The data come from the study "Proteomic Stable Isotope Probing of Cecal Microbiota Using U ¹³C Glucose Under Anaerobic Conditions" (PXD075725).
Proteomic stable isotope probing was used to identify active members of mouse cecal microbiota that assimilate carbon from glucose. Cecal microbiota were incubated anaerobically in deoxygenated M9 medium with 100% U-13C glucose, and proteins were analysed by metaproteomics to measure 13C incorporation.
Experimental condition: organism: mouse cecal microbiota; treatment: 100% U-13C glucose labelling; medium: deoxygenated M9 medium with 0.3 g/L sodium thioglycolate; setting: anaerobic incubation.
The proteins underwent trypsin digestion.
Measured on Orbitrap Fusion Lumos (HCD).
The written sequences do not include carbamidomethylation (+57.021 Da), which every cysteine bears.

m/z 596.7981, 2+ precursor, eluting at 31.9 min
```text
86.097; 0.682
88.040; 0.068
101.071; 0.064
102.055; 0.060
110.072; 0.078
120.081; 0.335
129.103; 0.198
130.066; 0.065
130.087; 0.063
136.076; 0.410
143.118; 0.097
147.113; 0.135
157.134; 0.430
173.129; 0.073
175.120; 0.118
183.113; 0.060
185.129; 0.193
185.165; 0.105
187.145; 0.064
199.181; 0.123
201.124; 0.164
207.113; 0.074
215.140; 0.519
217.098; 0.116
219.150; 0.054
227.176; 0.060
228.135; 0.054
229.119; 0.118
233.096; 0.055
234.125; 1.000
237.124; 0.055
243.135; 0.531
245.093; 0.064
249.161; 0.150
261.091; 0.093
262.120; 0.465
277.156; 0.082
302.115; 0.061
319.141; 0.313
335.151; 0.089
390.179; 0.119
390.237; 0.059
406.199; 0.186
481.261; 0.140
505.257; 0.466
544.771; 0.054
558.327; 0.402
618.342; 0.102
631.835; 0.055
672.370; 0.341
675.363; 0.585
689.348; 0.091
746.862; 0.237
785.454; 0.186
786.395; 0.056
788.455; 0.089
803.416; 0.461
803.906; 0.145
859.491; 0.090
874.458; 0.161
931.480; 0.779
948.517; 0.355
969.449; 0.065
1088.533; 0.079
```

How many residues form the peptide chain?
It has 11 residues.

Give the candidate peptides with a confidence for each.
NFGAQGIGLCR, probability 99%

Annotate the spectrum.
175.120 → y1
335.151 → y2
505.257 → y4
618.342 → y5
675.363 → y6
803.416 → y7
874.458 → y8
931.480 → y9
262.120 → b2
319.141 → b3
390.179 → b4
786.395 → y7-NH3
245.093 → b2-NH3
302.115 → b3-NH3
234.125 → a2
228.135 → int. GIG
86.097 → imm. L/I
101.071 → imm. Q
120.081 → imm. F
Likely co-fragmented peptide: LEYLNPAGSVK, 2+, precursor 595.82. Ions: y1 147.113, b2 243.135, y4 390.237, b3 406.199, y6 558.327, y7 672.370, y8 785.454, y9 948.517